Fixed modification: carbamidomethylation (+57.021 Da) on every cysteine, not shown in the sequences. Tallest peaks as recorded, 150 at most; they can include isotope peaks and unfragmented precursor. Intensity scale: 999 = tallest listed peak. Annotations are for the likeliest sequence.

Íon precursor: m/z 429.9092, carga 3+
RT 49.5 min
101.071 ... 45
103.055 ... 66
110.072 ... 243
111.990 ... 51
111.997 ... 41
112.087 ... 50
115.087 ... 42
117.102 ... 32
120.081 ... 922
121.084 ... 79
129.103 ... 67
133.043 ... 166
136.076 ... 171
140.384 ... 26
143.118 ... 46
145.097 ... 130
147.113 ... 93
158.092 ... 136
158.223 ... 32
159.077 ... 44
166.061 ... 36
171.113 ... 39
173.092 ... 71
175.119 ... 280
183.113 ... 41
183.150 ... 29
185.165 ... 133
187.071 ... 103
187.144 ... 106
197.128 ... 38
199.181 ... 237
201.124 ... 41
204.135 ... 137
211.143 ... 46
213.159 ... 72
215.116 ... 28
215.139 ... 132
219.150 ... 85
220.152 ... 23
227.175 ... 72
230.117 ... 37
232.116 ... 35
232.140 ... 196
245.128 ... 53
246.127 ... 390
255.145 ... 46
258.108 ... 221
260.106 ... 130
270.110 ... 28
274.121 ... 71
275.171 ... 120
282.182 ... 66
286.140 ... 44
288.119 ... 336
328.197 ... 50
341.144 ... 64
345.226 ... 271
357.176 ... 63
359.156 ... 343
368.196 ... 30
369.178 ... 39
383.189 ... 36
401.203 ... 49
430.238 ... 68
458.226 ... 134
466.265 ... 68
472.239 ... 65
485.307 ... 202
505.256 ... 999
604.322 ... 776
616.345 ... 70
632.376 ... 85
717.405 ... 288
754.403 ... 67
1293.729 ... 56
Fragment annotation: 112.087: Imm-R-NH3, 133.043: Imm-C(cam), 158.092: y1-NH3, 175.119: y1, 187.144: a2, 197.128: b2-H2O, 215.116: y2-NH3, 215.139: b2, 232.140: y2, 258.108: ADA internal, 270.110: TAD-H2O internal, 286.140: DAV internal, 288.119: TAD internal, 328.197: y3-NH3, 345.226: y3, 357.176: ADAV internal, 359.156: TADA internal, 383.189: b4-H2O, 401.203: b4, 472.239: b5, 505.256: y4, 604.322: y5, 717.405: y6
Likeliest peptide: ITADAVIVCIGR
Assignment confidence: 0.99
Chemical formula: C55H98N16O17S; Precursor error: +3.2 ppm; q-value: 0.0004; From protein: Dihydrolipoyl dehydrogenase (lpdA, S5ZZX2); Residues: 246-257; Observed mass: 1286.706 Da

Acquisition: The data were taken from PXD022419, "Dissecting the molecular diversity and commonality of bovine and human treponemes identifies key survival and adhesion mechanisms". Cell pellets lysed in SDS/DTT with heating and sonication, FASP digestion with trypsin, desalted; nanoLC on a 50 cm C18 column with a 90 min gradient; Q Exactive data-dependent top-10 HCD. Sample details: organism: Treponema pedis; material: cell pellet. Enzymatic digestion was performed using trypsin. Recorded on Q Exactive.